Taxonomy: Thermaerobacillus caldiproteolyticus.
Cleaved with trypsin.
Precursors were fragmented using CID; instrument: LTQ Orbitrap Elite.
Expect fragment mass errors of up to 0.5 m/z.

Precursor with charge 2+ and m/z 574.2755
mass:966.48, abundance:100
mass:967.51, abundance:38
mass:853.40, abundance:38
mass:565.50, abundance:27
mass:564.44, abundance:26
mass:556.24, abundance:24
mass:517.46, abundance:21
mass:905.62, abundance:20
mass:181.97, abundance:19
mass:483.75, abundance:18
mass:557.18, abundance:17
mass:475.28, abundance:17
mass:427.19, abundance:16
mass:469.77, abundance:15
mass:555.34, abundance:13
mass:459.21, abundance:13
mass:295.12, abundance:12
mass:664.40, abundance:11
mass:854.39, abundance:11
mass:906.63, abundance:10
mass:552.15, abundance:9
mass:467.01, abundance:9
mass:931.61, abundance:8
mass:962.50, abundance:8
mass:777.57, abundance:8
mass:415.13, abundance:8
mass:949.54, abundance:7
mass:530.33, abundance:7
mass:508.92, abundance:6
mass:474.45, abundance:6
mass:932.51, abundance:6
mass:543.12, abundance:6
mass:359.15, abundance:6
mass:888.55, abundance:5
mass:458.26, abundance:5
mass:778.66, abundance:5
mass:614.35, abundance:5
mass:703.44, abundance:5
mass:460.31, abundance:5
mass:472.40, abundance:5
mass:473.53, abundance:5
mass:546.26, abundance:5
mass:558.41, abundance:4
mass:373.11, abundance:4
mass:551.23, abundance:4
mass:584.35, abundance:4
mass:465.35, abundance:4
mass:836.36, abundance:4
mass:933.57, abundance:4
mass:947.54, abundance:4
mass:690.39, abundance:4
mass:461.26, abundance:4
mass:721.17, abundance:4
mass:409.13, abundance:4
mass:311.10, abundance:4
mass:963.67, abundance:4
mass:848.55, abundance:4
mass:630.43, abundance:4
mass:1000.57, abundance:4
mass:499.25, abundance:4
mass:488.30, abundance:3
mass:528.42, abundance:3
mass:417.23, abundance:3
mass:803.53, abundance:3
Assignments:
181.97 → y1 +Y
295.12 → y2 +I
458.26 → y3 +Y
848.55 → y6 +DKF
962.50 → y7 +N
415.13 → b4
690.39 → b6 +KF
853.40 → b7 +Y
427.19 → b7++
966.48 → b8 +I
483.75 → b8++
836.36 → b7-NH3
949.54 → b8-NH3
565.50 → p-H2O++
854.39 → b7 isotope
963.67 → y7 isotope
967.51 → b8 isotope
Peptide candidates:
1. ANNDKFYIY - 99%
Mods: none; Theoretical neutral mass: 1146.5346 Da; Error: +1.6 ppm; Bonds covered: 6 of 8; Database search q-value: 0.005; Precursor neutral mass: 1146.536 Da; Cleavage: one end was not made by the enzyme; Order not fixed by the main ion series: A1-N2, K5-F6